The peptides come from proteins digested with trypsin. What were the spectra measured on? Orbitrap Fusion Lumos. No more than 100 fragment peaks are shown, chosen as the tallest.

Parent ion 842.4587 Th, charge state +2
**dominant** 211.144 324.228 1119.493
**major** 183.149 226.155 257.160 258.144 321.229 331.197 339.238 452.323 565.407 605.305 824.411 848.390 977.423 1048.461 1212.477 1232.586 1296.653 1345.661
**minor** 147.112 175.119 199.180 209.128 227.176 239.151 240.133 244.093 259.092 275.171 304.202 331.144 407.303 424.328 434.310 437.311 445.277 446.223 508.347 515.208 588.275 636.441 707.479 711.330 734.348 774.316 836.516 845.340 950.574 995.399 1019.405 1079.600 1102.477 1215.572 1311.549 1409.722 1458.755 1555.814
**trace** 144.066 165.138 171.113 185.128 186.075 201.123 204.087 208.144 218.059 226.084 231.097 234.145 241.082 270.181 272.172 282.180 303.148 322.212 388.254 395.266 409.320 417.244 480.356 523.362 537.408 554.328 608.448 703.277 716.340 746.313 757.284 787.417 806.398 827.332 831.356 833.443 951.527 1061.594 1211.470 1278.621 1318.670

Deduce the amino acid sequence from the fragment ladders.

The neutral mass of the precursor (m/z 842.4587, 2+) is 1682.903 Da.

y series from the C-terminal end, starting value H2O + H+ (19.018):
y1 147.112: +128.094 = K
y2 275.171: +128.059 = Q
y3 388.254: +113.083 = L/I
y4 445.277: +57.023 = G
y5 605.305: +160.028 = C(+57.02)
y6 734.348: +129.043 = E
y7 848.390: +114.042 = N
y8 977.423: +129.033 = E
y9 1048.461: +71.038 = A
y10 1119.493: +71.032 = A
y11 1232.586: +113.093 = L/I
y12 1345.661: +113.075 = L/I
y13 1458.755: +113.094 = L/I
y14 1555.814: +97.059 = P
The whole peptide (MH+) lies 128.10 above the last y ion, matching K

For the b series, read from the N-terminus and start from a proton (1.007):
b2 226.155: +225.148 = a gap (could be K + P, in either order)
b3 339.238: +113.083 = L/I
b4 452.323: +113.085 = L/I
b5 565.407: +113.084 = L/I
b6 636.441: +71.034 = A
b7 707.479: +71.038 = A
b8 836.516: +129.037 = E
b9 950.574: +114.058 = N
b10 1079.600: +129.026 = E
b12 1296.653: +217.053 = a gap (could be C(+57.02) + G, in either order)
b13 1409.722: +113.069 = L/I
From the last b ion to the whole peptide (MH+, less water): 256.18 = tentatively K + K

Peptide: KPLLLAAENEC[Carbamidomethyl]GIQK | calculated mass: 1682.903 Da. The mass differences alone cannot distinguish L from I.

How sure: 99%
Assigned peaks: 147.112 (y1); 171.113 (internal GI); 183.149 (internal PL-CO); 185.128 (internal LA); 199.180 (internal LL-CO); 208.144 (b2-H2O); 209.128 (b2-NH3); 211.144 (internal PL); 218.059 (internal C[Carbamidomethyl]G); 226.155 (b2); 227.176 (internal LL); 244.093 (internal EN); 257.160 (y2-H2O); 258.144 (y2-NH3); 275.171 (y2); 321.229 (b3-H2O); 322.212 (b3-NH3); 324.228 (internal PLL); 331.144 (internal C[Carbamidomethyl]GI); 339.238 (b3); 388.254 (y3); 424.328 (a4); 434.310 (b4-H2O); 437.311 (internal PLLL); 445.277 (y4); 452.323 (b4); 508.347 (internal PLLLA); 537.408 (a5); 565.407 (b5); 588.275 (y5-NH3); 605.305 (y5); 608.448 (a6); 636.441 (b6); 707.479 (b7); 716.340 (y6-H2O); 734.348 (y6); 831.356 (y7-NH3); 833.443 (p-H2O^2); 836.516 (b8); 848.390 (y7); 950.574 (b9); 977.423 (y8); 1048.461 (y9); 1061.594 (b10-H2O); 1079.600 (b10); 1102.477 (y10-NH3); 1119.493 (y10); 1215.572 (y11-NH3); 1232.586 (y11); 1296.653 (b12); 1345.661 (y12); 1409.722 (b13); 1458.755 (y13); 1555.814 (y14)